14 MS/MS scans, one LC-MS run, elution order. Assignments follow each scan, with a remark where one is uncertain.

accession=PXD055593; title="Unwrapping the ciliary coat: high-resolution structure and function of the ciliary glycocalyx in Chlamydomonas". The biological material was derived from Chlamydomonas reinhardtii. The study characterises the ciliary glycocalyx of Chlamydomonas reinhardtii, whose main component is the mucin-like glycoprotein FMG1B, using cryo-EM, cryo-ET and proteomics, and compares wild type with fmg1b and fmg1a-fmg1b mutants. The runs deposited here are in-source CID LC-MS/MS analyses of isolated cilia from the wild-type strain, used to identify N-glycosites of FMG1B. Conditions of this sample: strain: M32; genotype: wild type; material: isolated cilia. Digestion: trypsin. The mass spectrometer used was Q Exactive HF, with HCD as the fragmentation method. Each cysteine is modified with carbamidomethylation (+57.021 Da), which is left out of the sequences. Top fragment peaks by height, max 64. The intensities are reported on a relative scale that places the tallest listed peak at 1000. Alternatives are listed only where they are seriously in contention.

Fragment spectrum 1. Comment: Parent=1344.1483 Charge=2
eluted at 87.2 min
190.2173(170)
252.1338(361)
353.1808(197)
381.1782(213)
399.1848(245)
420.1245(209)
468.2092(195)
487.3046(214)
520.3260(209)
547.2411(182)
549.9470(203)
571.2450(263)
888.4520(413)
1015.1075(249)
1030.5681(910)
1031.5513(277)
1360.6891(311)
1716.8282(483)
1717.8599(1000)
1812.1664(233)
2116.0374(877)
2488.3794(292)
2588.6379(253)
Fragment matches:
1716.8282 y19
888.4520 y9
1360.6891 y15
571.2450 b8
399.1848 internal PATE
487.3046 y4
Likeliest peptide: AGGN[Deamidated]GGGVPATEPSTASAGSVAGSAGELQAR at M+2, about even

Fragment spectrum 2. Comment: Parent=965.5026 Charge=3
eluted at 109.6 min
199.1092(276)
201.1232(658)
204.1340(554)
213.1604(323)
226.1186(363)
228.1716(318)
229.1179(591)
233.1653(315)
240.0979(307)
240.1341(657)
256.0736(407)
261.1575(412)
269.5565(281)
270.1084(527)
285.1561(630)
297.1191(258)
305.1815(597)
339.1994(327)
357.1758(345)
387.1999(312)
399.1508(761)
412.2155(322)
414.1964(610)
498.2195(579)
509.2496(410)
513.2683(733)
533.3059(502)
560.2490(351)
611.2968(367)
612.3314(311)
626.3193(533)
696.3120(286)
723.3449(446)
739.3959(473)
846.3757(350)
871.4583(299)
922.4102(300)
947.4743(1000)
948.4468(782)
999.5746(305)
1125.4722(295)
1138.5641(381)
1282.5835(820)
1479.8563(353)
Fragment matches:
399.1508 internal PGDE
513.2683 b5
201.1232 a2
285.1561 internal QGV
414.1964 b4
305.1815 y3
229.1179 b2
498.2195 internal PGDEV
204.1340 y2
270.1084 internal PGD
1138.5641 b11
357.1758 b3
612.3314 b6
Likeliest peptide: VEQGVVKPGDEVIFLPTHTTANPCTGK, highly likely
Precursor error: +7.4 ppm | Cleavages seen: 8 of 26 | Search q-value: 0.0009

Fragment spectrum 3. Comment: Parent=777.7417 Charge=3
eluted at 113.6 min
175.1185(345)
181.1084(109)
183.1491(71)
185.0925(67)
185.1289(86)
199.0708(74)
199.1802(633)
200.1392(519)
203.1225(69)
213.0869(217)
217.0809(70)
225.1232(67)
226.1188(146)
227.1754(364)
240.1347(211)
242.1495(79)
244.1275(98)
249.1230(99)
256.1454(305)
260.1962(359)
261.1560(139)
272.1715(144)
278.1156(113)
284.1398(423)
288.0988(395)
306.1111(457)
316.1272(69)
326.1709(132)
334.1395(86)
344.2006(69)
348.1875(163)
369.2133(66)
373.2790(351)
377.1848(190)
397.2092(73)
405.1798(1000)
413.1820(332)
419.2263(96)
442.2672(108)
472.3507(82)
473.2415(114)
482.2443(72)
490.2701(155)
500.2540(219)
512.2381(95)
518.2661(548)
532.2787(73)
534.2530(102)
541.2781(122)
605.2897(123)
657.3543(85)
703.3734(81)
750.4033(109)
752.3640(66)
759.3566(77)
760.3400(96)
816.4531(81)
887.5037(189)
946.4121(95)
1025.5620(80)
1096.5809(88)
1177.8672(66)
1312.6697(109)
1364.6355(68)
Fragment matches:
199.1802 a2
227.1754 b2
348.1875 y3
261.1560 y2
605.2897 y6
534.2530 y5
244.1275 y2-NH3
419.2263 y4
1364.6355 y13
752.3640 y7
Likeliest peptide: LLAKPWEKPDLADTFADASNK at M+1, highly likely
Cleavages seen: 8 of 20 | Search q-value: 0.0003

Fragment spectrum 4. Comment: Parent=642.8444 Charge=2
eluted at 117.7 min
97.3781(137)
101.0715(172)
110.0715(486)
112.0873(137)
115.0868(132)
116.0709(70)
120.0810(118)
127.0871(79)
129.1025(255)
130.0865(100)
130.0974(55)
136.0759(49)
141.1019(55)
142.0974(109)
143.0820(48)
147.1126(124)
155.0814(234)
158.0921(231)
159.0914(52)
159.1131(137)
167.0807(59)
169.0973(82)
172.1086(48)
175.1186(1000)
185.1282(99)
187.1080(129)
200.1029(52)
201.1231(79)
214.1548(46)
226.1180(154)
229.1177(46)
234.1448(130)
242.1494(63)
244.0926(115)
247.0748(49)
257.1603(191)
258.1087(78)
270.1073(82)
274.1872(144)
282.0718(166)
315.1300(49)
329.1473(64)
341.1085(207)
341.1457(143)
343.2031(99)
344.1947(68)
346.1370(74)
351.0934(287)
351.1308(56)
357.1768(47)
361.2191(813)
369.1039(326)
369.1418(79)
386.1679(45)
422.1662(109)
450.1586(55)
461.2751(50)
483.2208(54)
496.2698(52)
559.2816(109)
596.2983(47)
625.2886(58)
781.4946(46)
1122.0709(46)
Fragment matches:
129.1025 y1-H2O
155.0814 b2
101.0715 immonium Q
226.1180 b3
341.1457 b4
234.1448 y2
147.1126 y1
130.0865 y1-NH3
127.0871 a2
483.2208 b6
461.2751 y4
596.2983 b7
Likeliest peptide: PGADAAIIDQVSK, highly likely
Precursor error: +1.6 ppm | Cleavages seen: 8 of 12 | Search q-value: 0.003

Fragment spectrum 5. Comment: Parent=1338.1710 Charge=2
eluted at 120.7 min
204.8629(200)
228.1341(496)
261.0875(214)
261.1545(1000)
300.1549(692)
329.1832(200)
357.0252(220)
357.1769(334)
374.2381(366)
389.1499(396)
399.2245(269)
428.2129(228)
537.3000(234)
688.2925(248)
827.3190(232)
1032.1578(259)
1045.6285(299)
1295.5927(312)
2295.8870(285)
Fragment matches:
261.1545 y2
300.1549 b3
389.1499 internal QME
374.2381 y3
357.1769 internal EVQ
399.2245 b4
428.2129 internal AEVQ
Likeliest peptide: VAEVQMELLSGQGAGGGSGGASADAVINK at M+2, about even

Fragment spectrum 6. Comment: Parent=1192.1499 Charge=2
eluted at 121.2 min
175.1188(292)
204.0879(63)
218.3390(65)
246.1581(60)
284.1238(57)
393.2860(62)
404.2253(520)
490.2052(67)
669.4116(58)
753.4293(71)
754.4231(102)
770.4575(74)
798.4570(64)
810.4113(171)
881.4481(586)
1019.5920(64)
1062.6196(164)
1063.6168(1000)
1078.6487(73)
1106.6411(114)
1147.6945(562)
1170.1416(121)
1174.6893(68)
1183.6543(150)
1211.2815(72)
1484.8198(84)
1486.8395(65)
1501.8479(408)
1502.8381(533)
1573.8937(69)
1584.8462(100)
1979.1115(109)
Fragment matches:
881.4481 y9
404.2253 y4
1501.8479 b15
175.1188 y1
810.4113 y8
1584.8462 y16
1484.8198 b15-NH3
770.4575 a8
798.4570 b8
246.1581 y2
284.1238 internal PAD
Likeliest peptide: RLGAELGTPPLLPADAPPPDSAAR at M+1, highly likely
Cleavages seen: 6 of 23 | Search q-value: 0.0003

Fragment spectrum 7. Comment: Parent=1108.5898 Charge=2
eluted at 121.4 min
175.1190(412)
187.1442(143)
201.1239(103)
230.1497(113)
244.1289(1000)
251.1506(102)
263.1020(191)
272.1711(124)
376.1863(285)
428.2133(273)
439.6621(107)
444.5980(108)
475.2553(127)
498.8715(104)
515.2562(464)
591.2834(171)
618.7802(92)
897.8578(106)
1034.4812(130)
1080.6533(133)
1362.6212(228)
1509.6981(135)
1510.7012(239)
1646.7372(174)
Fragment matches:
515.2562 y4
175.1190 y1
1510.7012 y12 M+1
1362.6212 y11
1646.7372 y13
1509.6981 y12
1034.4812 y8
Likeliest peptide: KLTILHFNDVYNIEPQDR at M+1, highly likely
Cleavages seen: 6 of 17 | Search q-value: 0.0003

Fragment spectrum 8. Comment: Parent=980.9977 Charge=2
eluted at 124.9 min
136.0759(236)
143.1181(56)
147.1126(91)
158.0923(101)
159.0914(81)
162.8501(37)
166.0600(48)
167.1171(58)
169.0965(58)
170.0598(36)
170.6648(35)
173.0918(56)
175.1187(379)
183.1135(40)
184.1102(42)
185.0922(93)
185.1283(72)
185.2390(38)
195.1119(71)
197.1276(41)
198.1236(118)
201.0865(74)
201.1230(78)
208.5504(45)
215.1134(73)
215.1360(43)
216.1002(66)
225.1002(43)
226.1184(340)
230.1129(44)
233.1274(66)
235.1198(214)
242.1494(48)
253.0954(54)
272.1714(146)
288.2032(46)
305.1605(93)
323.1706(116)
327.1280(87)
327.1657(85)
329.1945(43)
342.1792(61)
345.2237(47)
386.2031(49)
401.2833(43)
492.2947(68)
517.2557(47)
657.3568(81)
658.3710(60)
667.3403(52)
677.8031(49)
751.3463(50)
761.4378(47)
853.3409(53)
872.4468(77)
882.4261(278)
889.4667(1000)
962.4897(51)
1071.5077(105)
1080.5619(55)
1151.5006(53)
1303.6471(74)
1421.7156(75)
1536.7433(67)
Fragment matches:
889.4667 y7
175.1187 y1
226.1184 internal PQ
136.0759 immonium Y
235.1198 internal PH
198.1236 internal PQ-CO
323.1706 b3
1071.5077 b10
158.0923 y1-NH3
305.1605 b3-H2O
327.1657 internal PQT
872.4468 y7-NH3
215.1134 y2-NH3
195.1119 b2
492.2947 y4
1536.7433 y13
167.1171 a2
242.1494 internal LQ
345.2237 y3
230.1129 internal QT
Likeliest peptide: PPQTSFGLQDPHYFLGR at M+1, more likely than not

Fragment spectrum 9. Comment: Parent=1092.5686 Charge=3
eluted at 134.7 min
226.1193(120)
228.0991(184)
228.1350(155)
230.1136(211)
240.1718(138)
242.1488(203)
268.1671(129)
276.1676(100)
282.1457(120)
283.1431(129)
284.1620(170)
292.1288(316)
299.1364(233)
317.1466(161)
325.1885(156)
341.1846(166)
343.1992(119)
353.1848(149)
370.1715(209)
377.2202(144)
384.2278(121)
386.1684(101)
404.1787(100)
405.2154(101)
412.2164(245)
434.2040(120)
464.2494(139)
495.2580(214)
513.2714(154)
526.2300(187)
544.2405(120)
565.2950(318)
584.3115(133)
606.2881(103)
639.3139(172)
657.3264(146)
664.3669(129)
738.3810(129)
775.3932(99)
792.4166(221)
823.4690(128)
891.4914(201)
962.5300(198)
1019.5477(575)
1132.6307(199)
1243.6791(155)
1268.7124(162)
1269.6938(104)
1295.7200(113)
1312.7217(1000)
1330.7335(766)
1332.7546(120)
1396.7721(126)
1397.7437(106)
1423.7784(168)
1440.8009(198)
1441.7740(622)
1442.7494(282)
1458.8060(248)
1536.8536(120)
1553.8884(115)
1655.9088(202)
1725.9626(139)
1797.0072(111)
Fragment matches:
1312.7217 y13-H2O
1330.7335 y13
1441.7740 y14-NH3
1019.5477 y10
565.2950 y5
1458.8060 y14
792.4166 y7
230.1136 internal TGA
242.1488 internal IQ
1655.9088 y16-NH3
891.4914 y8
1132.6307 y11
962.5300 y9
1440.8009 y14-H2O
228.0991 b3-H2O
284.1620 internal PVS
341.1846 internal PVSG
317.1466 internal STGA
325.1885 internal TIQ-H2O
228.1350 internal VQ
513.2714 internal PVSGAT
657.3264 b8-H2O
1725.9626 y17-H2O
464.2494 y4
664.3669 y6
226.1193 internal QP
544.2405 b7-H2O
343.1992 internal TIQ
1553.8884 y15-H2O
1797.0072 y18-H2O
405.2154 internal GALY
276.1676 y2
775.3932 y7-NH3
Likeliest peptide: GTSSTGALYQ[Ammonia-loss]PVSGATAATIQPTIGAVQVTTSTR, less likely / GTSSTGALYQPVSGATAATIQ[Ammonia-loss]PTIGAVQVTTSTR, less likely
These differ only in where the modification sits.

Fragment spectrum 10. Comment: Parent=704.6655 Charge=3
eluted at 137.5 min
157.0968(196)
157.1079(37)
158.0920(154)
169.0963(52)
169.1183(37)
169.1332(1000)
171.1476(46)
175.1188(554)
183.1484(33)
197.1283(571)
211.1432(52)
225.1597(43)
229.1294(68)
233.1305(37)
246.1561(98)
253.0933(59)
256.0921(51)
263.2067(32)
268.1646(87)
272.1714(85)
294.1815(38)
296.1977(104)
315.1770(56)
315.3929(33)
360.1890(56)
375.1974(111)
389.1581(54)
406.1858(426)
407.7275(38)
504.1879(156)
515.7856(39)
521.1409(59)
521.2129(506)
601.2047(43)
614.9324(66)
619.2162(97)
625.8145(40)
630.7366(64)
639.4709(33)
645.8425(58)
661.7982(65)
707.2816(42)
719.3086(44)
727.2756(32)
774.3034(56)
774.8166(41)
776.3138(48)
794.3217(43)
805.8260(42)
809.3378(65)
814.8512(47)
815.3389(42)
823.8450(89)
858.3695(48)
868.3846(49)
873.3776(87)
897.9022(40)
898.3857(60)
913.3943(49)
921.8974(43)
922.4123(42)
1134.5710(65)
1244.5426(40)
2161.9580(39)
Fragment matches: no ion series assigned
Likeliest peptide: none found

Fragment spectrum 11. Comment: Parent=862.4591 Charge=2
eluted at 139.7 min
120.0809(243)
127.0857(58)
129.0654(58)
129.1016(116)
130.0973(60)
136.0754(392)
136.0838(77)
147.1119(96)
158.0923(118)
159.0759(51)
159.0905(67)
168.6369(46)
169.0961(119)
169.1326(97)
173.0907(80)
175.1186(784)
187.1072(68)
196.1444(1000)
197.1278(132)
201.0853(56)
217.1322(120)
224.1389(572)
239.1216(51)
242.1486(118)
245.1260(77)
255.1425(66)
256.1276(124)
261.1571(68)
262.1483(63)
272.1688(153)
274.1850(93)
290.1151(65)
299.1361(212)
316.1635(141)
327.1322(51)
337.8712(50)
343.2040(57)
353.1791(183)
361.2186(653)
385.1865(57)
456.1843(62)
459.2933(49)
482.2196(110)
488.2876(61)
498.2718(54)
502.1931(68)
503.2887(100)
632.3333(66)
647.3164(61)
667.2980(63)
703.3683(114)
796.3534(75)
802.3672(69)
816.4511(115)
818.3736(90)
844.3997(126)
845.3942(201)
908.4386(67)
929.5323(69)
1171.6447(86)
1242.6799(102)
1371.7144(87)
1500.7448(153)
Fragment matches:
175.1186 y1
224.1389 b2-H2O
353.1791 b3
158.0923 y1-NH3
242.1486 b2
816.4511 y7
703.3683 y6
482.2196 b4
1242.6799 y11
503.2887 y4
1371.7144 y12
1171.6447 y10
245.1260 y2-NH3
929.5323 y8
908.4386 b8
632.3333 y5
262.1483 y2
667.2980 b6
Likeliest peptide: QLE[Dehydrated]EANQLIAELQSR, more likely than not

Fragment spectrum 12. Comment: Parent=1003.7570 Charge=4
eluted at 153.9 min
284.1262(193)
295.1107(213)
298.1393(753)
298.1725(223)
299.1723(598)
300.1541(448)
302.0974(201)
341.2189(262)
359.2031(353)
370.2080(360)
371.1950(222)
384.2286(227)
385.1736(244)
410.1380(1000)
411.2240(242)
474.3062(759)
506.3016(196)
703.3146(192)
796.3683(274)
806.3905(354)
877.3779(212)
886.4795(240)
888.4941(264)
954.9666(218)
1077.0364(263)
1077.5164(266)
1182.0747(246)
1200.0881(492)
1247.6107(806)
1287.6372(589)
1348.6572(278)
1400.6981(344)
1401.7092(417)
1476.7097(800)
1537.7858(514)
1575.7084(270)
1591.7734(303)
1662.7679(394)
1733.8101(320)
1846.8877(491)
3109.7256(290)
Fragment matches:
1247.6107 y25-H2O²⁺
299.1723 b3
1287.6372 y14
1537.7858 y16
1200.0881 y24²⁺
300.1541 internal GEL
1401.7092 y15 M+1
370.2080 b4
1400.6981 y15
886.4795 b9
302.0974 internal EDG
Likeliest peptide: VQAAINAAFAEDGELIFVGSEQN[Deamidated]VHLGDASAAAARPDSAK, less likely / VQAAINAAFAEDGELIFVGSEQNVHLGDASAAAARPDSAK at M+1, less likely / VQAAINAAFAEDGELIFVGSEQ[Deamidated]NVHLGDASAAAARPDSAK, less likely
The 1 Da shift has two readings: isotope or deamidation.

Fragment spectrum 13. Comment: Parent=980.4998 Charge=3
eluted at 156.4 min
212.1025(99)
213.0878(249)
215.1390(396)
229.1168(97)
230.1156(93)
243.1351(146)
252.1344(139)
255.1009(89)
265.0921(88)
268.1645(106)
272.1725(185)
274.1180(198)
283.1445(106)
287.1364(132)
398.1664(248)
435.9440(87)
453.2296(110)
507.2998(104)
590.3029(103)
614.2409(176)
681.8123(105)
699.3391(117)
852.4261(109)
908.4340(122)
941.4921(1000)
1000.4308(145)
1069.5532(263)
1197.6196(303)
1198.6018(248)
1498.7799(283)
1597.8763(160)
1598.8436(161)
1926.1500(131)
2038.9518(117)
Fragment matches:
941.4921 y9
215.1390 a2
1197.6196 y11
1498.7799 y14
1069.5532 y10
213.0878 internal PD
398.1664 internal PDGQ
274.1180 internal SW
614.2409 internal PDGQTD
1597.8763 y15
243.1351 b2
287.1364 internal GQT
590.3029 y11-H2O²⁺
212.1025 internal QT-H2O
229.1168 internal DL
230.1156 internal QT
Likeliest peptide: LEPDGQTDLSWVVTSIQQPGSHAAFVR at M+1, about even

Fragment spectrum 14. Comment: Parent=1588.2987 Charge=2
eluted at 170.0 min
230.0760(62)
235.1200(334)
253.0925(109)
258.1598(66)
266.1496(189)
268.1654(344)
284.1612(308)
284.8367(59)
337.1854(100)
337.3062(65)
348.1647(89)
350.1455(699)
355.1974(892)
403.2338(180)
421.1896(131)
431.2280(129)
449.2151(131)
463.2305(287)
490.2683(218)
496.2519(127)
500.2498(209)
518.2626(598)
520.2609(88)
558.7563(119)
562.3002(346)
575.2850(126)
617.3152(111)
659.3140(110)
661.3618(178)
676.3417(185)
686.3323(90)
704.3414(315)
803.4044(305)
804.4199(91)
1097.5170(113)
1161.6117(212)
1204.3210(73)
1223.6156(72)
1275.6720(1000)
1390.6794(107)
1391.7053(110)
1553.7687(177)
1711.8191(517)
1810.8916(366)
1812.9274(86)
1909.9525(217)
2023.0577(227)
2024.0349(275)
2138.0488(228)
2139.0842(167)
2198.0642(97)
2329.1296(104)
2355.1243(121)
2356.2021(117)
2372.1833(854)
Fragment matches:
1275.6720 y11
355.1974 b4
2372.1833 y21
350.1455 internal PHD
518.2626 b5
1711.8191 y15
1810.8916 y16
562.3002 internal PHDIV
268.1654 internal PVA
235.1200 internal PH
704.3414 b6
284.1612 b3
803.4044 b7
463.2305 internal PHDI
2138.0488 y19
2023.0577 y18
490.2683 a5
1909.9525 y17
1161.6117 y10
500.2498 b5-H2O
266.1496 b3-H2O
676.3417 a6
403.2338 y3
661.3618 internal PHDIVV
1553.7687 y13
449.2151 internal YWV
421.1896 internal AYW
431.2280 internal PVAY
2355.1243 y21-NH3
1097.5170 b20-H2O²⁺
253.0925 internal HD
1390.6794 y12
337.1854 b4-H2O
686.3323 b6-H2O
230.0760 internal DN
Likeliest peptide: SPVAYWVPHDIVVGTYDNPTGYVQLIDR at M+1, almost certain
Cleavages seen: 15 of 27 | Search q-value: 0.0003